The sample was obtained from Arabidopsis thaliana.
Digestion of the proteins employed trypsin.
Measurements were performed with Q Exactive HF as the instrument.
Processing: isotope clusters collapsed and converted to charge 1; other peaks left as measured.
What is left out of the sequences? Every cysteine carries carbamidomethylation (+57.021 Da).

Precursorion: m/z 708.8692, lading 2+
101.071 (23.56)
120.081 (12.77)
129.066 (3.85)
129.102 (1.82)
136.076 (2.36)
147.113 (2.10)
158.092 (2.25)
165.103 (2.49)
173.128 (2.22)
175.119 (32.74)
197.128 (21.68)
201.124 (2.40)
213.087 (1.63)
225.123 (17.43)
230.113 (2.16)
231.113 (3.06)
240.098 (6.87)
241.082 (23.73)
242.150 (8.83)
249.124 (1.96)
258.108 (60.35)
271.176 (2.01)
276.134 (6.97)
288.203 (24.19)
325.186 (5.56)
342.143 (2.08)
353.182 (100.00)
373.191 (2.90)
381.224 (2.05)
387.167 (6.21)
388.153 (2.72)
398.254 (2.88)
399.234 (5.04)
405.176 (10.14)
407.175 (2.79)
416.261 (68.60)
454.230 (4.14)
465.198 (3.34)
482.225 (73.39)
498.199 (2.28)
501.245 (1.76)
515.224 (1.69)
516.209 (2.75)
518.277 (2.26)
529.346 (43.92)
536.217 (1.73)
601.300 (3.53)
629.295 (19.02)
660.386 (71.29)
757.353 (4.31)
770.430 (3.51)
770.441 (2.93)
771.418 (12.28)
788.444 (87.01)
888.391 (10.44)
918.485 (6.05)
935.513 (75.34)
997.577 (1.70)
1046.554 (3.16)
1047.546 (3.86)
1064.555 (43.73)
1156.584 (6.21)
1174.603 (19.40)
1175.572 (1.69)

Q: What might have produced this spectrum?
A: [-17.0265]-QIQEFQMIQIR [0.99]

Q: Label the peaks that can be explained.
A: 101.071 imm(Q); 120.081 imm(F); 158.092 y_1-NH3; 175.119 y_1; 197.128 a_2; 225.123 b_2; 230.113 QE-CO internal; 240.098 QE-H2O internal; 242.150 IQ internal; 258.108 QE internal; 271.176 y_2-NH3; 276.134 FQ internal; 288.203 y_2; 325.186 a_3; 353.182 b_3; 373.191 QMI internal; 387.167 QEF-H2O internal; 398.254 y_3-H2O; 399.234 y_3-NH3; 405.176 QEF internal; 407.175 FQM internal; 416.261 y_3; 454.230 a_4; 465.198 b_4-NH3; 482.225 b_4; 501.245 QMIQ internal; 529.346 y_4; 536.217 EFQM internal; 601.300 a_5; 629.295 b_5; 660.386 y_5; 757.353 b_6; 771.418 y_6-NH3; 788.444 y_6; 888.391 b_7; 918.485 y_7-NH3; 935.513 y_7; 1046.554 y_8-H2O; 1064.555 y_8; 1174.603 y_9-H2O